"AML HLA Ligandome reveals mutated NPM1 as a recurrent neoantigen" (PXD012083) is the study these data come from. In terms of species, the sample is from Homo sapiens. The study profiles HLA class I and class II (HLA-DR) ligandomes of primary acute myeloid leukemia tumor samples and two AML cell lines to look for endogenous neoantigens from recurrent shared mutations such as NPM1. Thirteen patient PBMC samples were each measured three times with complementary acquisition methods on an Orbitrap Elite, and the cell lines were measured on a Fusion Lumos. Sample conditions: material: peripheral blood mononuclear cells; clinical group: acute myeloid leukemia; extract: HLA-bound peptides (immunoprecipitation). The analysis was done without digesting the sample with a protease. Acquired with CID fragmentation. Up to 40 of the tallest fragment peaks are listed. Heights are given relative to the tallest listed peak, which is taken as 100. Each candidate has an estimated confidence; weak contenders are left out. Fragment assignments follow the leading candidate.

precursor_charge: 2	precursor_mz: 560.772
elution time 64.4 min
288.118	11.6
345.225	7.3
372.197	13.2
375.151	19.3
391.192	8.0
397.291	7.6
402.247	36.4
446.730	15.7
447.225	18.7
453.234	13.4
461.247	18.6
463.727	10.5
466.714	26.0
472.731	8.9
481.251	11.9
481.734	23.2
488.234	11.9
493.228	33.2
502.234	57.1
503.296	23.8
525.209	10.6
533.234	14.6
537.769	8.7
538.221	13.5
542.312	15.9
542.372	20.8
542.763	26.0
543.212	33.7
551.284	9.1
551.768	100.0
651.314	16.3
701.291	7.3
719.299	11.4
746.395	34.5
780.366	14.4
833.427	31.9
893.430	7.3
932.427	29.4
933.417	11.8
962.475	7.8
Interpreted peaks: 345.225 (y3) | 402.247 (y4) | 503.296 (y5) | 746.395 (y7) | 833.427 (y8) | 962.475 (y9) | 481.734 (y9^2) | 288.118 (b3) | 375.151 (b4) | 719.299 (b7) | 932.427 (b9) | 466.714 (b9^2) | 502.234 (b10^2) | 542.312 (y6-H2O) | 472.731 (y9-H2O^2) | 543.212 (b5-H2O) | 701.291 (b7-H2O) | 493.228 (b10-H2O^2) | 551.768 (precursor-H2O^2) | 372.197 (internal GTGR)
Assignment: SAESWGTGRAV, high, 99%
Modifications: none
Chemical formula: C47H73N15O17
Theoretical neutral mass: 1119.5309 Da
Explained intensity: 66%
Bonds covered: 8 of 10
From protein: Large ribosomal subunit protein uL4 (RPL4, P36578)
Species: Homo sapiens
Observed mass: 1119.529 Da
Order not shown by the fragments: S1-A2, W5-G6